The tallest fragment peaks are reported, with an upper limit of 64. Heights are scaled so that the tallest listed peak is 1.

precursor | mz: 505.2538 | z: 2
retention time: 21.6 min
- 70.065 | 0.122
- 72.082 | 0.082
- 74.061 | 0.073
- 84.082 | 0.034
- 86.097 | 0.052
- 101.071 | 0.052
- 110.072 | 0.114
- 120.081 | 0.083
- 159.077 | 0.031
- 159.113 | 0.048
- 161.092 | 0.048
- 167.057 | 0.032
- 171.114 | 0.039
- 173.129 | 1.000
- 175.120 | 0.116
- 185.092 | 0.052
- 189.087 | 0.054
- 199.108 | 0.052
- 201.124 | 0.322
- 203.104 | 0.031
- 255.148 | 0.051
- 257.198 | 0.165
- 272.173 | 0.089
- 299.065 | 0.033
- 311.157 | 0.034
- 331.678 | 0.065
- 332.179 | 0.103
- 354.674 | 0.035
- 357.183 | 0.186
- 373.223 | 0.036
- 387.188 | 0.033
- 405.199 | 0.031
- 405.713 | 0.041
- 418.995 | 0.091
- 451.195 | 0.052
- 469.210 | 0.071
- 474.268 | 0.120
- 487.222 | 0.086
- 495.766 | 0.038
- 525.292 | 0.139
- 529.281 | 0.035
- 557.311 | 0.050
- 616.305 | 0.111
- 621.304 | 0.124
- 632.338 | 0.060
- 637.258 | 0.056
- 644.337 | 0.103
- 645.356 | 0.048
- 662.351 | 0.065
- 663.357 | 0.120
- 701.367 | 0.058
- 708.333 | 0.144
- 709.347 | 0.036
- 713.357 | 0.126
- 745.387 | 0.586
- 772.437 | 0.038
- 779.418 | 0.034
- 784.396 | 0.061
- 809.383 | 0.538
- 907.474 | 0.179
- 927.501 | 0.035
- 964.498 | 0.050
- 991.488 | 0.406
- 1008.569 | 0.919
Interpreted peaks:
- 175.120: y1 +R
- 272.173: y2 +P
- 373.223: y3 +T
- 474.268: y4 +T
- 621.304: y5 +M[+15.9949]
- 311.157: y5++
- 708.333: y6 +S
- 354.674: y6++
- 809.383: y7 +T
- 405.199: y7++
- 201.124: b2 +TV
- 255.148: y2-NH3
- 644.337: y6-CH4SO
- 745.387: y7-CH4SO
- 74.061: a1
- 173.129: a2
- 70.065: imm(P)
- 72.082: imm(V)
Peptide call: TVTSM[+15.9949]TTPR
Certainty: 99%
PTMs: oxidation on M5
Calculated mass: 1008.4910 Da
Mass error: +2.0 ppm
From protein: Kelch-like protein 12 (KLHL12, Q53G59)
Precursor neutral mass: 1008.493 Da
Stretches of unproven order: T1-V2

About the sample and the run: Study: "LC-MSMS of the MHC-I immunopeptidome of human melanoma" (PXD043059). The sample under study is from Homo sapiens. Sample conditions: extract: MHC class I immunoprecipitated peptides. Digestion enzyme: none used. The peptides were measured on orbitrap.